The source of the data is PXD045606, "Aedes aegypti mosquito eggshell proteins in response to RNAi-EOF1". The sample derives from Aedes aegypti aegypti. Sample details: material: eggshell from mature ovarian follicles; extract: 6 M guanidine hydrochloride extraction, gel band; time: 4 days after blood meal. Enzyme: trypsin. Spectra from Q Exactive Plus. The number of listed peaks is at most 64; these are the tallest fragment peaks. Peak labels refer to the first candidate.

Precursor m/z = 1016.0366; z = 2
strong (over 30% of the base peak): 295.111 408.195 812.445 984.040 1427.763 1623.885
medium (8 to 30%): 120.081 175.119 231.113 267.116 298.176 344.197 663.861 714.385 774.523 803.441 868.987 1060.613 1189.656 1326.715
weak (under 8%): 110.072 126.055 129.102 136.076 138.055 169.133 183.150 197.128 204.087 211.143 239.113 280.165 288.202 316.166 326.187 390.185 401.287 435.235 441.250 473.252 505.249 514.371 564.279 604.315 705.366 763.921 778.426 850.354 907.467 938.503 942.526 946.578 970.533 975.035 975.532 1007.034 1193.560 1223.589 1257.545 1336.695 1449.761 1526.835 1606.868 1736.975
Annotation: 175.12 [y1 +R], 288.20 [y2 +I], 401.29 [y3 +L], 514.37 [y4 +L], 774.52 [y6 +FL], 946.58 [y8 +GD], 1060.61 [y9 +N], 1189.66 [y10 +E], 1326.72 [y11 +H], 663.86 [y11^2], 1427.76 [y12 +T], 714.39 [y12^2], 1526.84 [y13 +V], 763.92 [y13^2], 1623.89 [y14 +P], 812.45 [y14^2], 1736.98 [y15 +L], 868.99 [y15^2], 942.53 [y16^2 +F], 295.11 [b2 +M[Oxidation]F], 408.20 [b3 +L], 505.25 [b4 +P], 604.32 [b5 +V], 705.37 [b6 +T], 1257.55 [b11], 1606.87 [y14-NH3], 803.44 [y14-H2O^2], 231.11 [b2-CH4SO], 344.20 [b3-CH4SO], 390.19 [b3-H2O], 441.25 [b4-CH4SO], 778.43 [b7-CH4SO], 907.47 [b8-CH4SO], 1193.56 [b11-CH4SO], 267.12 [a2], 984.04 [parent-CH4SO^2], 1007.03 [parent-H2O^2], 169.13 [internal PV-CO], 183.15 [internal LP-CO], 197.13 [internal PV], 211.14 [internal LP], 239.11 [internal TH], 280.17 [internal PVT-H2O], 298.18 [internal PVT], 435.24 [internal PVTH], 564.28 [internal PVTHE], 110.07 [imm H], 120.08 [imm F]
Match: M[Oxidation]FLPVTHENGDFLLLIR
Est. probability: 99%
Elemental formula: C94H147N23O25S; Bonds covered: 14 of 16; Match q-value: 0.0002; Order not shown by the fragments: G10-D11, F12-L13